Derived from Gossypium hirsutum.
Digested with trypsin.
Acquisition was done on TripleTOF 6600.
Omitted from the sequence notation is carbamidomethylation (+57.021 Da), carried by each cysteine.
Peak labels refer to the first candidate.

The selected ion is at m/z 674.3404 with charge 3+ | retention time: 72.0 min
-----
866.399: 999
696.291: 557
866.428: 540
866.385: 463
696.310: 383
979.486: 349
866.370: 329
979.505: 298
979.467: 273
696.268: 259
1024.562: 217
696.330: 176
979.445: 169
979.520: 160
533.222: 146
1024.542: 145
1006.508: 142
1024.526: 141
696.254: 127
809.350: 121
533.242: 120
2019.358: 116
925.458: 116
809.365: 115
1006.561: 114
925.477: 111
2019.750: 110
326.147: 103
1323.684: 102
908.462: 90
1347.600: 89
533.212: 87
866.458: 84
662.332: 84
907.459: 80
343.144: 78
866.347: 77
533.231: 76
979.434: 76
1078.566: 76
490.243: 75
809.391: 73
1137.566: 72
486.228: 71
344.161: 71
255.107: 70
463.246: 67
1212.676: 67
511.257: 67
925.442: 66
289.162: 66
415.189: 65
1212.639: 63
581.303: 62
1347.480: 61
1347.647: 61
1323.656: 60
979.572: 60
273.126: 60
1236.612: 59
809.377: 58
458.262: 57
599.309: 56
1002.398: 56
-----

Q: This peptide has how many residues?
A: The peptide is 20 residues long.

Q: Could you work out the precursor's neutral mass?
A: Using (m/z − 1.00728) × 3, the mass is 2019.999 Da.

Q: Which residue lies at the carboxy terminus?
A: Arginine, i.e. R.

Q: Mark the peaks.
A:
* 255.107 = b3-H2O
* 289.162 = y2
* 326.147 = b4-H2O
* 344.161 = b4
* 415.189 = b5
* 486.228 = b6
* 490.243 = y8^2
* 533.231 = y4
* 581.303 = b7-H2O
* 599.309 = b7
* 662.332 = y12^2
* 696.291 = y5
* 809.377 = y6
* 866.399 = y7
* 866.458 = y17-NH3^2
* 925.477 = y18^2
* 979.486 = y8
* 1024.542 = b12-H2O
* 1078.566 = y9
* 1212.676 = b14
* 1236.612 = y11
* 1323.656 = y12

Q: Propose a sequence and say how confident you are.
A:
1. GNTAAAIVSGTVLGLYEDNR (confidence 90%)

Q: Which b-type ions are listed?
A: b4, b5, b6, b7 and b14.